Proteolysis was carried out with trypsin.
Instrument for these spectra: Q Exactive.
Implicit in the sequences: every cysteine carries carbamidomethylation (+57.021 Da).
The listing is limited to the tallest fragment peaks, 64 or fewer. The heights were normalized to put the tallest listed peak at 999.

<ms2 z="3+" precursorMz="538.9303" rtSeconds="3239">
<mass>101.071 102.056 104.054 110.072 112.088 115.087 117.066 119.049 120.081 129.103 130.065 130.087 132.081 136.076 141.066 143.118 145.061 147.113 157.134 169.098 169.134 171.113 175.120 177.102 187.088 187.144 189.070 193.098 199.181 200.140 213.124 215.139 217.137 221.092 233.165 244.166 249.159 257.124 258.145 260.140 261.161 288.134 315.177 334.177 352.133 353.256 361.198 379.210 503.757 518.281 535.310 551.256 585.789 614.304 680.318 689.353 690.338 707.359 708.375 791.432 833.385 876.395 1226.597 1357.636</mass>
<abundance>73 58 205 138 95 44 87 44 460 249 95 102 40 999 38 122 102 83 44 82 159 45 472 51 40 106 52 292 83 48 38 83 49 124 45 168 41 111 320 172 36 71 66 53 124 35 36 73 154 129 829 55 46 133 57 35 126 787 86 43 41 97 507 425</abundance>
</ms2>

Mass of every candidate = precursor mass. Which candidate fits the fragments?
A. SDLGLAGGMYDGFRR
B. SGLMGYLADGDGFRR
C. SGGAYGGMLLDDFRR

SGLMGYLADGDGFRR, option B.

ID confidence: high
Peak annotations:
| m/z | ion |
|---|---|
| 104.054 | imm. M |
| 112.088 | imm. R-NH3 |
| 117.066 | a2 |
| 120.081 | imm. F |
| 136.076 | imm. Y |
| 143.118 | internal GL-CO |
| 145.061 | b2 |
| 171.113 | internal GL |
| 175.120 | y1 |
| 189.070 | internal MG |
| 193.098 | internal GY-CO |
| 221.092 | internal GY |
| 258.145 | b3 |
| 334.177 | internal GYL |
| 352.133 | internal MGY |
| 361.198 | internal GFR |
| 503.757 | y9++ |
| 518.281 | y4-NH3 |
| 535.310 | y4 |
| 689.353 | y6-H2O |
| 690.338 | y6-NH3 |
| 707.359 | y6 |
| 876.395 | y8-NH3 |
| 1226.597 | y11 |
| 1357.636 | y12 |